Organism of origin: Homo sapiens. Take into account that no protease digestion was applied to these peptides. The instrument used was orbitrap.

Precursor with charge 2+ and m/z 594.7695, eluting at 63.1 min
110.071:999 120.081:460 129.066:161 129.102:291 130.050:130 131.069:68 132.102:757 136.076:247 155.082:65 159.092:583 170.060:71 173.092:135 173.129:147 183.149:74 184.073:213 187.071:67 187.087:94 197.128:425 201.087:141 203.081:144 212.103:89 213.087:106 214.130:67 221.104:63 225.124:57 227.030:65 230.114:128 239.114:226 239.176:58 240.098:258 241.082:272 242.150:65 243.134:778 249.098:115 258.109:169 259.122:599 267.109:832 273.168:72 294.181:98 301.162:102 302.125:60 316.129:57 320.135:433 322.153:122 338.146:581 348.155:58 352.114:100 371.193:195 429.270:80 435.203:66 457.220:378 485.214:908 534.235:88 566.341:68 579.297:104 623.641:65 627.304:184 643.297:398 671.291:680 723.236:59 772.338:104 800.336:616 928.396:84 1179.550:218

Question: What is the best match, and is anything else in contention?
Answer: HEAFWEQEL, 99%

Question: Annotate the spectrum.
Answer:
ion	m/z
imm. H	110.071
imm. F	120.081
y1+	132.102
imm. W	159.092
internal EA-CO	173.092
internal EA	201.087
internal EQ-CO	230.114
a2+	239.114
internal EQ-H2O	240.098
y2-H2O+	243.134
b2-H2O+	249.098
internal EQ	258.109
b2+	267.109
internal WE	316.129
b3-H2O+	320.135
b3+	338.146
internal EAF	348.155
y3-H2O+	371.193
a4+	457.220
b4+	485.214
internal EAFW	534.235
a5+	643.297
b5+	671.291
a6+	772.338
b6+	800.336
b7+	928.396

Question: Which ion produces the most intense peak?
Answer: For m/z 110.071, the assignment is imm. H: the immonium ion of histidine.

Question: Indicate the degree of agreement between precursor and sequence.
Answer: Calc. m/z 594.7696, error -0.2 ppm.

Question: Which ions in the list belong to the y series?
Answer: y1.

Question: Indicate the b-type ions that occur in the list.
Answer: b2, b3, b4, b5, b6 and b7.